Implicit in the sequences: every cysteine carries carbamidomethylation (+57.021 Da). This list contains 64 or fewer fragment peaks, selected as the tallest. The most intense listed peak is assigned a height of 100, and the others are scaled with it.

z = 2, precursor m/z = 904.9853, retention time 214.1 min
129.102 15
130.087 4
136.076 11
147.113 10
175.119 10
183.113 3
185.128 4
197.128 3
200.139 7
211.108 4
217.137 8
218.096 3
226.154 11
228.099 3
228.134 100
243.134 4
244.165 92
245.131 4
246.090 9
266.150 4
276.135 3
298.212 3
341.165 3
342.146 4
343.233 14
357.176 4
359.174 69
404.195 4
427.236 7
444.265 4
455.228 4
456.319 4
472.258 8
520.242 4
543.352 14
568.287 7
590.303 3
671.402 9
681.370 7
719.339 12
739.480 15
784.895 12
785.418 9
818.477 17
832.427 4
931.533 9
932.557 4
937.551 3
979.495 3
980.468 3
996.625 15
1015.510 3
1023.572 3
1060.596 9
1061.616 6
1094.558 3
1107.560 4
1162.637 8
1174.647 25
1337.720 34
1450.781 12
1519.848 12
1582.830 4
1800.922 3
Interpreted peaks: 228.134 -> b2; 244.165 -> y2; 359.174 -> b3; 1337.720 -> y11; 1174.647 -> y10; 818.477 -> y7; 129.102 -> y1-H2O; 343.233 -> y3; 543.352 -> y5; 1450.781 -> y12; 226.154 -> y2-H2O; 136.076 -> Y immonium; 147.113 -> y1; 1060.596 -> y9; 671.402 -> y6; 246.090 -> int(NM); 472.258 -> b4; 217.137 -> int(ML-CO); 200.139 -> a2; 456.319 -> y4; 455.228 -> b4-NH3; 245.131 -> int(ML); 211.108 -> b2-NH3; 444.265 -> a4; 130.087 -> y1-NH3; 342.146 -> b3-NH3; 520.242 -> int(LYNE); 357.176 -> int(NEL); 243.134 -> int(EL); 197.128 -> int(VP); 341.165 -> b3-H2O; 276.135 -> int(FQ); 218.096 -> int(NM-CO)
Top candidate: INMLYNELFQSLVPK - high
Mods: none
Formula: C84H133N19O23S
Monoisotopic mass: 1807.9542 Da
Error: +1.0 ppm
Intensity explained: 73%
Cleavages seen: 12 of 14
Taxon: Homo sapiens

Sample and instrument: Sample species: Homo sapiens. Experimental condition: strain: LoVo. Protein cleavage by trypsin. Fragmented using HCD.